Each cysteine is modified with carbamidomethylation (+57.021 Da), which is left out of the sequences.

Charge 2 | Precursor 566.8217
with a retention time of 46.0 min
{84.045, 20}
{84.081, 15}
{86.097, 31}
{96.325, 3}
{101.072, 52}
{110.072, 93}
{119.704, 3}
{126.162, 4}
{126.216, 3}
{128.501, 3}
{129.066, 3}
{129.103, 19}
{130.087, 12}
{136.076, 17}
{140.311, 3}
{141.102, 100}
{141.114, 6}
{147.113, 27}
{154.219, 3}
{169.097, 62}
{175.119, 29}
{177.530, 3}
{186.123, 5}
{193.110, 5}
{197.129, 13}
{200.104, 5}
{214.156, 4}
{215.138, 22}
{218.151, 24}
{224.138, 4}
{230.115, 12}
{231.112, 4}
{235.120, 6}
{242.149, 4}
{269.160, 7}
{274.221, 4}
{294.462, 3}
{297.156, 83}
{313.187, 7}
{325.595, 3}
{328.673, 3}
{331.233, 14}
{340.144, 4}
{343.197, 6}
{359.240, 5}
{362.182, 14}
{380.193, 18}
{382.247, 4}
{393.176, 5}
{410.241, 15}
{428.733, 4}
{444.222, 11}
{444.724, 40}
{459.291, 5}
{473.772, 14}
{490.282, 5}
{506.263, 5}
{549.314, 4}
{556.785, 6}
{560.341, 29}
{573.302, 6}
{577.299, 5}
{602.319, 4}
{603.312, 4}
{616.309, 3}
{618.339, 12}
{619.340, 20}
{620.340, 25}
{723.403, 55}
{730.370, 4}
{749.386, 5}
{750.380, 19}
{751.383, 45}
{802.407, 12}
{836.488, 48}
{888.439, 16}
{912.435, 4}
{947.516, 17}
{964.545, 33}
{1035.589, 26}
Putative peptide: PAQLYTQLAK, confident
Mods: none
Calculated monoisotopic mass: 1131.6288 Da
Error: +0.0 ppm
Explained intensity: 61%
Neutral mass: 1131.629 Da
Order not shown by the fragments: none
Annotated peaks: 84.045 -> Imm-Q-NH3, 84.081 -> Imm-K-NH3, 86.097 -> Imm-L/I, 101.072 -> Imm-Q, 129.103 -> y1-H2O, 130.087 -> y1-NH3, 136.076 -> Imm-Y, 141.102 -> a2, 147.113 -> y1, 169.097 -> b2, 200.104 -> internal AQ, 214.156 -> internal QL-CO, 218.151 -> y2, 230.115 -> internal TQ, 242.149 -> internal QL, 269.160 -> a3, 297.156 -> b3, 313.187 -> internal AQL, 331.233 -> y3, 343.197 -> internal TQL, 382.247 -> a4, 393.176 -> internal YTQ, 410.241 -> b4, 459.291 -> y4, 473.772 -> y8-H2O^2, 506.263 -> internal QLYT, 560.341 -> y5, 573.302 -> b5, 723.403 -> y6, 802.407 -> b7, 836.488 -> y7, 947.516 -> y8-NH3, 964.545 -> y8, 1035.589 -> y9

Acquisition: The sample is from Drosophila melanogaster. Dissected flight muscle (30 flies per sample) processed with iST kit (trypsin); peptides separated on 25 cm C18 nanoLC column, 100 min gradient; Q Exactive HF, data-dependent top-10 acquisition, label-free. Recorded for this sample: material: flight muscle. Cleavage enzyme: trypsin. Measured on Q Exactive HF (HCD).